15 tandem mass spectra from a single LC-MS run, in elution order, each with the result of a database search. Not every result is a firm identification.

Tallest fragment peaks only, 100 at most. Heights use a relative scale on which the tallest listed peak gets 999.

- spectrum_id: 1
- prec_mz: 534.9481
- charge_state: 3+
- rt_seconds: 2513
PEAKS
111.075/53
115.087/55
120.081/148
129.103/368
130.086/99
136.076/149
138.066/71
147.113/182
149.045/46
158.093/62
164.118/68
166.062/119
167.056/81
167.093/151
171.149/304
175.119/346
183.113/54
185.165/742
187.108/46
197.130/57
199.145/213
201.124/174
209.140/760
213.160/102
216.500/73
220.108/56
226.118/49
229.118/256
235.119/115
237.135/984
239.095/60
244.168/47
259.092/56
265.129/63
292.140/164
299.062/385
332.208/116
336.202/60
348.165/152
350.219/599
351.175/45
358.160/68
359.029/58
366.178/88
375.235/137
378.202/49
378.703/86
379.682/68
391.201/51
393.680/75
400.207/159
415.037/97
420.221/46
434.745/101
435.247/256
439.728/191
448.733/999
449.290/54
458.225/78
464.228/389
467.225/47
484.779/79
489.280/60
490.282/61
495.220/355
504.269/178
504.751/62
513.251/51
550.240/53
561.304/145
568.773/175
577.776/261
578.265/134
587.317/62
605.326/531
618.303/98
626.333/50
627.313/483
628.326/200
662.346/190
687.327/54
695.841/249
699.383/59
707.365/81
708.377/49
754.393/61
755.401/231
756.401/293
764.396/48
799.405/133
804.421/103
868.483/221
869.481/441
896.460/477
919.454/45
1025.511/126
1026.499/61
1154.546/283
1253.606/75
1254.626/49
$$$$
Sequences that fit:
  LVHVEEPH(+57.02)TETVR | likely
Peak annotations: y1-NH3+ = 158.093; y1+ = 175.119; int. TV-H2O = 183.113; a2+ = 185.165; int. TV = 201.124; int. VH-CO = 209.140; b2+ = 213.160; int. VE = 229.118; int. VH = 237.135; int. EE = 259.092; int. PH(+57.02) = 292.140; b3-H2O+ = 332.208; int. VHV = 336.202; int. HVE-H2O = 348.165; b3+ = 350.219; int. VEE = 358.160; int. HVE = 366.178; y3+ = 375.235; y6-H2O++ = 391.201; y6++ = 400.207; y7-H2O++ = 439.728; y7++ = 448.733; b4+ = 449.290; y11+++ = 464.228; int. HVEE = 495.220; y8++ = 513.251; y9-H2O++ = 568.773; y9++ = 577.776; y5-H2O+ = 587.317; y5+ = 605.326; y10-H2O++ = 618.303; y10++ = 627.313; y11-NH3++ = 687.327; y11++ = 695.841; y6+ = 799.405; b7+ = 804.421; y7+ = 896.460; y8+ = 1025.511; y9+ = 1154.546; y10+ = 1253.606

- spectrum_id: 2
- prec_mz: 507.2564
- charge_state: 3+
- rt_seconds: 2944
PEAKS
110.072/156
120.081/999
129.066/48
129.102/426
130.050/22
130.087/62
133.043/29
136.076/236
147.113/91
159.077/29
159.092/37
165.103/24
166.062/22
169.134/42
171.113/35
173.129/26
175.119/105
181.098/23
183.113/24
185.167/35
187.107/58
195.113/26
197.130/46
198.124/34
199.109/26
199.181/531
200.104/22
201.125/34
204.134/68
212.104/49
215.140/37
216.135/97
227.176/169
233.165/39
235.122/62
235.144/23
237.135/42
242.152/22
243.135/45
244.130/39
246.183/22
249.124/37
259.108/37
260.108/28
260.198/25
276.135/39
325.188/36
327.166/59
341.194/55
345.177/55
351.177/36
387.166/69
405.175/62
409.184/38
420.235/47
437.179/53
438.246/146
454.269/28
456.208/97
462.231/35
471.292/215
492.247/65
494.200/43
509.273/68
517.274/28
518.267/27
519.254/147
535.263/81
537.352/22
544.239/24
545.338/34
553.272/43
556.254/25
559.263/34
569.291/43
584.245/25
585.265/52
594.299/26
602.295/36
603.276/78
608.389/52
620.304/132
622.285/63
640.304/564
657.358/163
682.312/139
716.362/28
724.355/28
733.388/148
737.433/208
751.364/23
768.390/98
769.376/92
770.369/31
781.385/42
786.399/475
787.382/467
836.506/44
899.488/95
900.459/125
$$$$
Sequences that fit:
  SKEFQLFSS(+27.99)PHGK | probable
Mass error: +0.4 ppm
Backbone bonds with an ion: 11 of 12
Peak annotations: H immonium = 110.072; F immonium = 120.081; y1-H2O+ = 129.102; y1-NH3+ = 130.087; y1+ = 147.113; y2-NH3+ = 187.107; b2-H2O+ = 198.124; b2-NH3+ = 199.109; y2+ = 204.134; b2+ = 216.135; int. QL = 242.152; int. FQ = 276.135; b3-H2O+ = 327.166; y3+ = 341.194; b3+ = 345.177; int. EFQ-H2O = 387.166; int. EFQ = 405.175; y4-H2O+ = 420.235; int. SS(+27.99)PH = 437.179; y4+ = 438.246; b4+ = 492.247; y5-H2O+ = 535.263; y5+ = 553.272; b5-H2O+ = 602.295; b5-NH3+ = 603.276; b5+ = 620.304; y6+ = 640.304; b6-NH3+ = 716.362; b6+ = 733.388; y8+ = 900.459

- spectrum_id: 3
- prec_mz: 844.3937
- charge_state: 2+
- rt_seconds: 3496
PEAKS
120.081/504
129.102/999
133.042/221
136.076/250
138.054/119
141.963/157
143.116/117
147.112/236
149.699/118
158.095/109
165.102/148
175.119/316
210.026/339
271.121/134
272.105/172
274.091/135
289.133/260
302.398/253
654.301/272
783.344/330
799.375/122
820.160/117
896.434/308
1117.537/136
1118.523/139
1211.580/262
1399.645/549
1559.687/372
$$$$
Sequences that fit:
  KC(+57.02)STS(+27.99)SLLEAC(+57.02)TFR | possible
  KC(+57.02)STSS(+27.99)LLEAC(+57.02)TFR | possible
Localization is not certain.
Peak annotations for the first candidate: F immonium = 120.081; C(cam) immonium = 133.042; y1-NH3+ = 158.095; y1+ = 175.119; b2-H2O+ = 271.121; b2-NH3+ = 272.105; b2+ = 289.133; y5+ = 654.301; y6+ = 783.344; y7+ = 896.434; y10+ = 1211.580; y12+ = 1399.645; y13+ = 1559.687

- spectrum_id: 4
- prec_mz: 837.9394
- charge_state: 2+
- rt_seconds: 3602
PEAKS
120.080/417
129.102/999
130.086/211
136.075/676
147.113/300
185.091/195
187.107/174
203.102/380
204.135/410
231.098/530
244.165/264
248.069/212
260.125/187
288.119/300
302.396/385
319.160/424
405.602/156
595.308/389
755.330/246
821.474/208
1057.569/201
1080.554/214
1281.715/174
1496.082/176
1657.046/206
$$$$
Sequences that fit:
  TEVSSNHVLIYLD(+57.02)K | possible
Peak annotations: y1-H2O+ = 129.102; y1-NH3+ = 130.086; Y immonium = 136.075; y1+ = 147.113; int. VS = 187.107; a2+ = 203.102; b2+ = 231.098; y2+ = 319.160; y4+ = 595.308; b7+ = 755.330; y6+ = 821.474

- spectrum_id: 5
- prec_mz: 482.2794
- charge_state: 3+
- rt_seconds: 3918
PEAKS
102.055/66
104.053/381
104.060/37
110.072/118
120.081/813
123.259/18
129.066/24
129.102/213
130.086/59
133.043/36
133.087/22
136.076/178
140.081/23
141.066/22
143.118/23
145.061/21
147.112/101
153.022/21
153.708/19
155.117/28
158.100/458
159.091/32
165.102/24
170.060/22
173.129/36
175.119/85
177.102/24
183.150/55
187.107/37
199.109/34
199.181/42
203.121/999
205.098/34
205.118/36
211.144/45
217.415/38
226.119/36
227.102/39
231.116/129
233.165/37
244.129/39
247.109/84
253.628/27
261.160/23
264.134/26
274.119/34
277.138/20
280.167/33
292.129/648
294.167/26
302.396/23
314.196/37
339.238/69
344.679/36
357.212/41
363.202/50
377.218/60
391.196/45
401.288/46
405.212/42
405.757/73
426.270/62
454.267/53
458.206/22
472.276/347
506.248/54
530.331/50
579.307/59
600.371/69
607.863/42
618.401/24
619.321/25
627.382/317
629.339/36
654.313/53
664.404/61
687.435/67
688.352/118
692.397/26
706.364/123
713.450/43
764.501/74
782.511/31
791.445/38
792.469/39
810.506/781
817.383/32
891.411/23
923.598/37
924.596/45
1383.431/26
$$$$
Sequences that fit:
  MVSGFIPLKPT(+27.99)VK | probable
Mass error: +0.3 ppm
Backbone bonds with an ion: 7 of 12
Peak annotations: M immonium = 104.053; F immonium = 120.081; y1-H2O+ = 129.102; y1-NH3+ = 130.086; int. SG = 145.061; y1+ = 147.112; int. GF-CO = 177.102; int. IP-CO = 183.150; int. VS = 187.107; int. PT(+27.99)-CO = 199.109; a2+ = 203.121; int. GF = 205.098; int. IP = 211.144; int. VSG-H2O = 226.119; int. PT(+27.99) = 227.102; b2+ = 231.116; int. FI-CO = 233.165; int. VSG = 244.129; int. FI = 261.160; int. SGF-H2O = 274.119; int. SGF = 292.129; int. PLK = 339.238; y3-H2O+ = 357.212; int. VSGF = 391.196; int. SGFI = 405.212; y7++ = 405.757; y4-H2O+ = 454.267; y4+ = 472.276; y5+ = 600.371; y11++ = 607.863; int. PLKPT(+27.99)V = 664.404; y6+ = 713.450; y7+ = 810.506; y8+ = 923.598

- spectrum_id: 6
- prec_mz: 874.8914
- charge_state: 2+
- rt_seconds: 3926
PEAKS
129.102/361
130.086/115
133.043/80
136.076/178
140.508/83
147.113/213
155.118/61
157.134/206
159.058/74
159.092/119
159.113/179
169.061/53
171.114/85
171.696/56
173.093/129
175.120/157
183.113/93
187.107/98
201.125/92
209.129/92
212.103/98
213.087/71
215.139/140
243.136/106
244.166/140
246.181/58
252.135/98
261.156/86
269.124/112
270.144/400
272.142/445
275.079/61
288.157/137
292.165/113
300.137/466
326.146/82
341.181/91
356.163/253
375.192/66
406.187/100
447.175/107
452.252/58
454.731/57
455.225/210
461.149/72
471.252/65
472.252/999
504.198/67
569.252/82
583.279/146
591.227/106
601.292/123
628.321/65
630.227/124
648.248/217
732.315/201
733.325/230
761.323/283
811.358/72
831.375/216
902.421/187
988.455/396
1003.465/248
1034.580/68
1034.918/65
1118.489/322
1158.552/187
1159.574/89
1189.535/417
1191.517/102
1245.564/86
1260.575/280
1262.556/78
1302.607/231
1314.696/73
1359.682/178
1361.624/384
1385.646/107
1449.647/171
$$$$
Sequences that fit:
  (+26.02)-LC(+57.02)M(+15.99)GSGLNLC(+57.02)EPNNK | probable
Mass error: -0.5 ppm
Backbone bonds with an ion: 12 of 14
Peak annotations: y1-H2O+ = 129.102; y1-NH3+ = 130.086; C(cam) immonium = 133.043; y1+ = 147.113; y2+ = 261.156; a2+ = 272.142; b2+ = 300.137; int. PNN = 326.146; y3+ = 375.192; b3+ = 447.175; y4-NH3+ = 455.225; y4+ = 472.252; b4+ = 504.198; y5-H2O+ = 583.279; b5+ = 591.227; y5+ = 601.292; b6-H2O+ = 630.227; b6+ = 648.248; b7+ = 761.323; b9+ = 988.455; y10+ = 1158.552; y12+ = 1302.607; y13-CH4SO+ = 1385.646; y13+ = 1449.647

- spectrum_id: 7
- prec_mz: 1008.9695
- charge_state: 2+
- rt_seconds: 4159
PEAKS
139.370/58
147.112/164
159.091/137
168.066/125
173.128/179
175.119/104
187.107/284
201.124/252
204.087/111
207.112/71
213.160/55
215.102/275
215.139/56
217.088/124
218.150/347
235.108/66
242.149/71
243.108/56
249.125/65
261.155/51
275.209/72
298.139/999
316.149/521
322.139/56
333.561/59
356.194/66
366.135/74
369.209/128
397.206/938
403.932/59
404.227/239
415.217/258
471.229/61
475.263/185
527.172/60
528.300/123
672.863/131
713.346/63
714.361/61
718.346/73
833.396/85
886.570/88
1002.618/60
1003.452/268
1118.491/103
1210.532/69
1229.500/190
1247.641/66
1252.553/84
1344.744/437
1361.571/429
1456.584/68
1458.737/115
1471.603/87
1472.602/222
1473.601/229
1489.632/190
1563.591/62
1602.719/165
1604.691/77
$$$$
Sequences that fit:
  DVTVLQNT(+27.99)DGNNNEAWAK | probable
Mass error: +3.0 ppm
Backbone bonds with an ion: 12 of 17
Peak annotations: y1+ = 147.112; W immonium = 159.091; a2+ = 187.107; y2-NH3+ = 201.124; int. VL = 213.160; b2+ = 215.102; y2+ = 218.150; int. LQ = 242.149; int. QN = 243.108; b3-H2O+ = 298.139; b3+ = 316.149; int. LQN = 356.194; b4-H2O+ = 397.206; y3+ = 404.227; b4+ = 415.217; y4+ = 475.263; b5+ = 528.300; y6+ = 718.346; y9+ = 1003.452; y10+ = 1118.491; y11-H2O+ = 1229.500; y12+ = 1361.571; y13-H2O+ = 1471.603; y13-NH3+ = 1472.602; y13-NH3+ isotope = 1473.601; y13+ = 1489.632; y14+ = 1602.719

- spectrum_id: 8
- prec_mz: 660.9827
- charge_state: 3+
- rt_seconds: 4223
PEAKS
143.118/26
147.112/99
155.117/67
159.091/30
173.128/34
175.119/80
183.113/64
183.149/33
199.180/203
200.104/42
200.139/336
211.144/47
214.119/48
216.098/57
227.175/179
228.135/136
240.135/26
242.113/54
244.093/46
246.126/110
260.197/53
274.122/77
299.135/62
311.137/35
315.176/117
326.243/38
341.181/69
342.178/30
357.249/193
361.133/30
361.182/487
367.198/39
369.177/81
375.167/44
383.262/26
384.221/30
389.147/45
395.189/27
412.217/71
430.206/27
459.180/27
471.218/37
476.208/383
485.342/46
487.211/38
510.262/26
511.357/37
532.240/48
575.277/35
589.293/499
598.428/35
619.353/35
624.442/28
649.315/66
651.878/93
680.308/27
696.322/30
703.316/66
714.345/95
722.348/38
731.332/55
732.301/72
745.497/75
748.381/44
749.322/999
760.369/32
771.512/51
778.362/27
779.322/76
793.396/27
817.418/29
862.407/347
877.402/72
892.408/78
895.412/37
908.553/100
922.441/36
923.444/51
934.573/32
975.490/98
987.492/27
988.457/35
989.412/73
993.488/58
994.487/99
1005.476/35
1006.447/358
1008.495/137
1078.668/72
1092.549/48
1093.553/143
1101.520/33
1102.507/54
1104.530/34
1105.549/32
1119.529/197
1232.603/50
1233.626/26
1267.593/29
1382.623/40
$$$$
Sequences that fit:
  NLNEKDYELLC(+57.02)LDGT(+27.99)R | probable
Mass error: +0.2 ppm
Backbone bonds with an ion: 13 of 15
Peak annotations: y1+ = 175.119; int. LL-CO = 199.180; a2+ = 200.139; int. NE-CO = 216.098; int. LL = 227.175; b2+ = 228.135; int. NE = 244.093; int. LC(+57.02)-CO = 246.126; int. LC(+57.02) = 274.122; b3+ = 342.178; y3+ = 361.182; y6++ = 375.167; int. C(+57.02)LD = 389.147; y4-NH3+ = 459.180; b4+ = 471.218; y4+ = 476.208; int. NEKD = 487.211; y5+ = 589.293; b6-H2O+ = 696.322; b6+ = 714.345; y6-NH3+ = 732.301; y6+ = 749.322; y7+ = 862.407; b7+ = 877.402; y8+ = 975.490; b8-NH3+ = 989.412; b8+ = 1006.447; b9-H2O+ = 1101.520; b9-NH3+ = 1102.507; y9+ = 1104.530; b9+ = 1119.529; b10+ = 1232.603; y10+ = 1267.593; y11+ = 1382.623

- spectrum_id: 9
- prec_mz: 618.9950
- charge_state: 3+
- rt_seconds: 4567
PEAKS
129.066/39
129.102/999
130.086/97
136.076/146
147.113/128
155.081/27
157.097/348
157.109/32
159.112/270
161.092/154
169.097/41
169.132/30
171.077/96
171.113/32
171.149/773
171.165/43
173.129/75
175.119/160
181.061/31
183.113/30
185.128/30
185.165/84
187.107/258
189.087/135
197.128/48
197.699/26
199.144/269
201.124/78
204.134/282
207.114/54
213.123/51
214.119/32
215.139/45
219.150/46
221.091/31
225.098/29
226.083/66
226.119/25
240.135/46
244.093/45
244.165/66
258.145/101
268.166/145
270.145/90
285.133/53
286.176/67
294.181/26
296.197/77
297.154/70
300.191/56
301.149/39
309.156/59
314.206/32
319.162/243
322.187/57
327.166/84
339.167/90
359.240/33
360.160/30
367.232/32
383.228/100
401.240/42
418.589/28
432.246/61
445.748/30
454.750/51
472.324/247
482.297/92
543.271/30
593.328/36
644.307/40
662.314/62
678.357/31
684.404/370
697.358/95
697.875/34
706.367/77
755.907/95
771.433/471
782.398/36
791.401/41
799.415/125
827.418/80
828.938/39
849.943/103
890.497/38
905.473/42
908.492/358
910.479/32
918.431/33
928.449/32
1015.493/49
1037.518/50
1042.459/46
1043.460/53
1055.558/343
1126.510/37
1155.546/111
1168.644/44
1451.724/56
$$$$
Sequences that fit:
  GVTSVS(+27.99)QIFHSPDLAIR | probable
Mass error: -0.2 ppm
Backbone bonds with an ion: 13 of 16
Peak annotations: a2+ = 129.102; b2+ = 157.097; y1-H2O+ = 157.109; int. SV-CO = 159.112; int. TS-CO = 161.092; int. SV-H2O = 169.097; int. TS-H2O = 171.077; int. VT-CO = 173.129; y1+ = 175.119; int. VT-H2O = 183.113; int. LA = 185.128; int. SV = 187.107; int. TS = 189.087; int. VT = 201.124; int. HS = 225.098; int. S(+27.99)Q-H2O = 226.083; b3-H2O+ = 240.135; int. S(+27.99)Q = 244.093; b3+ = 258.145; int. FH = 285.133; y5++ = 294.181; b4-H2O+ = 327.166; y3+ = 359.240; y8-H2O++ = 445.748; y8++ = 454.750; y4+ = 472.324; y6+ = 684.404; y12-H2O++ = 697.358; y12++ = 706.367; y13++ = 755.907; y7+ = 771.433; b8-H2O+ = 782.398; y14++ = 799.415; y15++ = 849.943; y8+ = 908.492; y9+ = 1055.558; y10+ = 1168.644

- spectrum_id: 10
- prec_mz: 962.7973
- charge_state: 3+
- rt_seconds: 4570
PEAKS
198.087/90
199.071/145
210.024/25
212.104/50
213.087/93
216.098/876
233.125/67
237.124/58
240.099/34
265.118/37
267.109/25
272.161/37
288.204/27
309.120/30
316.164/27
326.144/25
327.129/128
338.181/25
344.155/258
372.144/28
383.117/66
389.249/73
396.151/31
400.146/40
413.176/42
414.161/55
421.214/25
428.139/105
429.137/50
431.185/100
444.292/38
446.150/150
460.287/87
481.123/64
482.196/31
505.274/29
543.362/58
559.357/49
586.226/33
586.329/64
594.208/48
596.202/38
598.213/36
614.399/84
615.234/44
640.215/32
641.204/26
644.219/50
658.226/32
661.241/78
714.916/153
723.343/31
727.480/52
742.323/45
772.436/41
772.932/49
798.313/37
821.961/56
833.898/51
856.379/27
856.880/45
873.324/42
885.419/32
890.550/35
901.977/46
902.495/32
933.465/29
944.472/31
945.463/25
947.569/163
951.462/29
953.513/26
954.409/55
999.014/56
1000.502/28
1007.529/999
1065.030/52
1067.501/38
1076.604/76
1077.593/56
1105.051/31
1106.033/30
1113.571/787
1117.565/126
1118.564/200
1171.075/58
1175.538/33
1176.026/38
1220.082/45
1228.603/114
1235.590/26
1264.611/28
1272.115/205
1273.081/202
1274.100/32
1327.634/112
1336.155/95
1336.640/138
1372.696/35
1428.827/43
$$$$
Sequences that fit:
  SQQSS(+27.99)DPDPNC(+57.02)VDRPVEGYLAVAVVR | probable
Mass error: +3.0 ppm
Backbone bonds with an ion: 18 of 25
Peak annotations: b2-H2O+ = 198.087; b2-NH3+ = 199.071; int. PN = 212.104; int. DP = 213.087; b2+ = 216.098; a3+ = 316.164; b3-H2O+ = 326.144; b3-NH3+ = 327.129; b3+ = 344.155; b4-H2O+ = 413.176; b4-NH3+ = 414.161; b4+ = 431.185; y4+ = 444.292; int. QSS(+27.99)D = 446.150; y5+ = 543.362; int. PNC(+57.02)VD = 586.226; y6+ = 614.399; b6-NH3+ = 644.219; b6+ = 661.241; y13++ = 714.916; y7+ = 727.480; y14++ = 772.436; y14++ isotope = 772.932; y15++ = 821.961; b8+ = 873.324; y8+ = 890.550; y16++ = 901.977; y9+ = 947.569; y18-NH3++ = 999.014; y18++ = 1007.529; y19++ = 1065.030; y10+ = 1076.604; y20-NH3++ = 1105.051; y20++ = 1113.571; y21++ = 1171.075; y22-NH3++ = 1220.082; y22++ = 1228.603; y23++ = 1272.115; y24-NH3++ = 1327.634; y24++ = 1336.155; y13+ = 1428.827

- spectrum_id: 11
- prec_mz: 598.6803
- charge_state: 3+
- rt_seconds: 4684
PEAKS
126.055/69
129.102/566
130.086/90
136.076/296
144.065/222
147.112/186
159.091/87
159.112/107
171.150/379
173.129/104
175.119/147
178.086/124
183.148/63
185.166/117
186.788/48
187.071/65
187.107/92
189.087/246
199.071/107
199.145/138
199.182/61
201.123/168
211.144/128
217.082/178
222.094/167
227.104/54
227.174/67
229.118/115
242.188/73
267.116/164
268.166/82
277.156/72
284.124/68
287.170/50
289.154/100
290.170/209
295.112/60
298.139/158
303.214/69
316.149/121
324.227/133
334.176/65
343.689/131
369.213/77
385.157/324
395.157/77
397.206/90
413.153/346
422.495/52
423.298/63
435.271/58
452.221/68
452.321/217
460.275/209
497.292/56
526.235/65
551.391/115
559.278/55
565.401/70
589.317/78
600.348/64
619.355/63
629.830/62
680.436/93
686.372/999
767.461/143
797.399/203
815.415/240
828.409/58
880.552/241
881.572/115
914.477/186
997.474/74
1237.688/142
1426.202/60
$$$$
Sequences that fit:
  DTVIKPLLVEPEGLE(+14.02)K | probable
Mass error: +0.3 ppm
Backbone bonds with an ion: 11 of 15
Peak annotations: y1-H2O+ = 129.102; y1-NH3+ = 130.086; y1+ = 147.112; a2+ = 189.087; b2-H2O+ = 199.071; b2+ = 217.082; int. PEG = 284.124; y2+ = 290.170; b3-H2O+ = 298.139; b3+ = 316.149; int. PLL = 324.227; y6++ = 343.689; int. PEGL = 397.206; int. PLLV = 423.298; int. IKPL = 452.321; y4+ = 460.275; y5+ = 589.317; y11++ = 619.355; y6+ = 686.372; b7+ = 767.461; y7-H2O+ = 797.399; y7+ = 815.415; b8+ = 880.552; y8+ = 914.477; y11+ = 1237.688

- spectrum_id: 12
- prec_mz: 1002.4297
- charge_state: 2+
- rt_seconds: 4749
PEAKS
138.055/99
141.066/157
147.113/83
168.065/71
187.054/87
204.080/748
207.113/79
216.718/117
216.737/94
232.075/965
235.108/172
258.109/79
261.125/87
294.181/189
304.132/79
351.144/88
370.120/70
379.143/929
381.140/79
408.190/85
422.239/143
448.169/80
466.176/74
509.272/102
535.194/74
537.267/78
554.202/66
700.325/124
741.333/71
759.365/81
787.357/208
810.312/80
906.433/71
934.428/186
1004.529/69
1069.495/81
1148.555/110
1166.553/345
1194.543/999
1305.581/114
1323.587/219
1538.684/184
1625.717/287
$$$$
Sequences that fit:
  C(+57.02)AFSSQEPYFSYS(+27.99)GAFK | probable
Mass error: +2.1 ppm
Backbone bonds with an ion: 12 of 16
Peak annotations: y1+ = 147.113; a2+ = 204.080; int. FS-CO = 207.113; b2+ = 232.075; int. FS = 235.108; int. QE = 258.109; int. PY = 261.125; y2+ = 294.181; a3+ = 351.144; b3+ = 379.143; int. PYF = 408.190; y4+ = 422.239; b4-H2O+ = 448.169; b4+ = 466.176; b5-H2O+ = 535.194; y5+ = 537.267; y6+ = 700.325; y7+ = 787.357; b7+ = 810.312; y8+ = 934.428; y10+ = 1194.543; y11-H2O+ = 1305.581; y11+ = 1323.587; y13+ = 1538.684; y14+ = 1625.717

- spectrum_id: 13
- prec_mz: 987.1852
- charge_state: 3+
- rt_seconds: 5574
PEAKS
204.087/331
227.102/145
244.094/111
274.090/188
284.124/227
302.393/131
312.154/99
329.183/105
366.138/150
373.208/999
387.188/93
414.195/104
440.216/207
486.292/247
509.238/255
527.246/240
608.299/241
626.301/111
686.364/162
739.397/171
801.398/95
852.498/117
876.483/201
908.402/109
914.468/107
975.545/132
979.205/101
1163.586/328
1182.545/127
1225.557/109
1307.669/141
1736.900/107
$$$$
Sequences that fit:
  (+26.02)-AVDQSVLLM(+15.99)KPDAELSASSVYNLLPEK | possible
Peak annotations: int. PE = 227.102; int. DQ = 244.094; int. PDA = 284.124; b3+ = 312.154; y3+ = 373.208; b4+ = 440.216; y4+ = 486.292; b5-H2O+ = 509.238; b5+ = 527.246; b6-H2O+ = 608.299; b7+ = 739.397; b8+ = 852.498; y7+ = 876.483; y8+ = 975.545; y12+ = 1307.669

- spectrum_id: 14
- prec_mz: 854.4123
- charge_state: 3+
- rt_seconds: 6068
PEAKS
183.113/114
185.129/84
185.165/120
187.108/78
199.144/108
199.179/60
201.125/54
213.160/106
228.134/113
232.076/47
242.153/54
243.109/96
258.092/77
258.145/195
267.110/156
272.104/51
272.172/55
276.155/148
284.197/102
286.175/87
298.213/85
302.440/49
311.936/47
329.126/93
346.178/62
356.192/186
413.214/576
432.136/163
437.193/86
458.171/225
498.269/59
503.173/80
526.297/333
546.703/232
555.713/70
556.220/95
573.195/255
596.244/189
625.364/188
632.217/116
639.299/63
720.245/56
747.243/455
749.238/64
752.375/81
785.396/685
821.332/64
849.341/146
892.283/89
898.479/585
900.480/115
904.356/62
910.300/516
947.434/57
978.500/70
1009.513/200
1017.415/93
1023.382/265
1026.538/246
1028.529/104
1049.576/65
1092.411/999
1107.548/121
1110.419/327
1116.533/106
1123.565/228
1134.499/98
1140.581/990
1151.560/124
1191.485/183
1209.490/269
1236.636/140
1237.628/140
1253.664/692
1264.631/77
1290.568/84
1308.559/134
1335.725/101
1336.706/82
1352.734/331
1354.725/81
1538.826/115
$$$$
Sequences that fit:
  (+43.01)-MPC(+57.02)AEDYLSVVLNQLC(+57.02)VLHEK | probable
Mass error: +1.0 ppm
Backbone bonds with an ion: 18 of 20
Peak annotations: int. LS-H2O = 183.113; int. VL-CO = 185.165; int. SV = 187.108; int. VV = 199.144; int. LS = 201.125; int. VL = 213.160; int. LN = 228.134; int. C(+57.02)A = 232.076; int. NQ = 243.109; int. PC(+57.02) = 258.092; y2-H2O+ = 258.145; int. HE = 267.110; b2+ = 272.104; y2+ = 276.155; int. SVV = 286.175; int. PC(+57.02)A = 329.126; int. LNQ = 356.192; y3+ = 413.214; b3+ = 432.136; int. PC(+57.02)AE = 458.171; b4+ = 503.173; y4+ = 526.297; int. PC(+57.02)AED = 573.195; y5+ = 625.364; b5+ = 632.217; b6+ = 747.243; y6+ = 785.396; y7+ = 898.479; b7+ = 910.300; y8-NH3+ = 1009.513; b8+ = 1023.382; y8+ = 1026.538; b9-H2O+ = 1092.411; b9+ = 1110.419; y9+ = 1140.581; b10-H2O+ = 1191.485; b10+ = 1209.490; y10-NH3+ = 1236.636; y10+ = 1253.664; b11+ = 1308.559; y11+ = 1352.734; y13+ = 1538.826

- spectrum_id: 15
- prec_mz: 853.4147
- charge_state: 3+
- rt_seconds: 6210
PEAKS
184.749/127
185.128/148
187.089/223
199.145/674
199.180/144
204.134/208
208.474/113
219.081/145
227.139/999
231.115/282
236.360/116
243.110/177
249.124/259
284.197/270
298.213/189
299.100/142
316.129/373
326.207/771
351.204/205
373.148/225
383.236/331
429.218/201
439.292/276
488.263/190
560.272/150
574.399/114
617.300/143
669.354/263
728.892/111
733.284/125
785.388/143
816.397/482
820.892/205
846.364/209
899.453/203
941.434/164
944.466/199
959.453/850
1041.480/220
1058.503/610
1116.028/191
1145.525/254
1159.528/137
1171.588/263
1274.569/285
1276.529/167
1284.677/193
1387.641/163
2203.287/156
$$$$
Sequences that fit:
  S(+27.99)MGGKEDLIWELLNQAQEHFGK | possible
  (+27.99)-SMGGKEDLIWELLNQAQEHFGK | unlikely
Localization is not certain.
Peak annotations for the first candidate: y2+ = 204.134; a2+ = 219.081; y3+ = 351.204; y4+ = 488.263; y5+ = 617.300; b7+ = 733.284; y7+ = 816.397; b8+ = 846.364; b9-H2O+ = 941.434; y8+ = 944.466; b9+ = 959.453; y9-NH3+ = 1041.480; y9+ = 1058.503; b10+ = 1145.525; y10+ = 1171.588; b11+ = 1274.569; y11+ = 1284.677; b12+ = 1387.641

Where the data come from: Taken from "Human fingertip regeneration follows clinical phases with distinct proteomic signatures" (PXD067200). Sampled organism(s): Homo sapiens. The sample: material: wound fluid; clinical group: fingertip amputation wound; treatment: silicone finger cap. The digesting enzyme was trypsin. What were the spectra measured on? Q Exactive HF.